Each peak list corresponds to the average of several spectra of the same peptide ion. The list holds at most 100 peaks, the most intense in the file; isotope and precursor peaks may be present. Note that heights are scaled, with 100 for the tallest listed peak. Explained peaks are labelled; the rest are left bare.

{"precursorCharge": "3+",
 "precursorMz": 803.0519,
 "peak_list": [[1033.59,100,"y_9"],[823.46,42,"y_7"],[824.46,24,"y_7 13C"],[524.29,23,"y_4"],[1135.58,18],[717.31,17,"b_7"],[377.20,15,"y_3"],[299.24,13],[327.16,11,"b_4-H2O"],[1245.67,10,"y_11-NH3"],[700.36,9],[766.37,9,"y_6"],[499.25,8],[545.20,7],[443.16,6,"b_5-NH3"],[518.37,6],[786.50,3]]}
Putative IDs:
  ESGADWAINNSQTPLGEIFTEK (prob. 90%)
Chemical formula: C105H159N27O38; Calculated monoisotopic mass: 2406.1339 Da; Cleavages seen: 6 of 21; Source protein: Starvation-sensing protein RspB (rspB, P38105); Position in protein: 204-225; Residues whose order the peaks leave open: E1-A7, I8-T13, P14-L15, E17-I18, T20-K22

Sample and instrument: Source species: Escherichia coli. Frag. method: HCD. Fragment m/z values are accurate only to about 0.5.